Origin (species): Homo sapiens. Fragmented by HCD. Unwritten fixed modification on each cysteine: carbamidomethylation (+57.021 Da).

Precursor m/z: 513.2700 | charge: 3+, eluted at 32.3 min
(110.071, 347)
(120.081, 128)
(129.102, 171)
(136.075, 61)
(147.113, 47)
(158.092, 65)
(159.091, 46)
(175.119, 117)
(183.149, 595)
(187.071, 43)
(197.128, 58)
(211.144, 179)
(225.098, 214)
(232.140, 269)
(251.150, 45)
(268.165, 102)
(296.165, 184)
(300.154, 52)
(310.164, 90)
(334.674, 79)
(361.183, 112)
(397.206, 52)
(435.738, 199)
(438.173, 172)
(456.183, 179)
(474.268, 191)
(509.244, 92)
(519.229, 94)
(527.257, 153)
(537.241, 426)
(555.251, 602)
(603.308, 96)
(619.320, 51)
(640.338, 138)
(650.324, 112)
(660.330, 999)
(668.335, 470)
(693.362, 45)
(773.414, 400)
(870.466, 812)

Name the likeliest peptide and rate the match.
HSSGSVLPLGELEGR [99%]

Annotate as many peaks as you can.
y_1 at 175.119; y_2 at 232.140; y_3 at 361.183; y_4 at 474.268; y_5 at 603.308; y_6 at 660.330; y_7 at 773.414; y_8 at 870.466; y_8^2 at 435.738; b_2 at 225.098; b_5 at 456.183; b_6 at 555.251; b_7 at 668.335; b_7^2 at 334.674; y_1-17 at 158.092; b_5-18 at 438.173; b_6-18 at 537.241; b_7-18 at 650.324; a_6 at 527.257; a_7 at 640.338; int(LP-28) at 183.149; int(GE) at 187.071; int(LP) at 211.144; int(PLG) at 268.165; int(LGE) at 300.154; int(PLGE) at 397.206; imm H at 110.071

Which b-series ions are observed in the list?
b2, b5, b6 and b7.

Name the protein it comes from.
Macrophage colony-stimulating factor 1 (CSF1, P09603), residues 429 to 443.

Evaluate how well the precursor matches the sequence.
The m/z calculates to 513.2705, so the error is -0.9 ppm.

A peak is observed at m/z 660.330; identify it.
The m/z 660.330 peak is y_6, meaning the last 6 residues (GELEGR), charge 1+.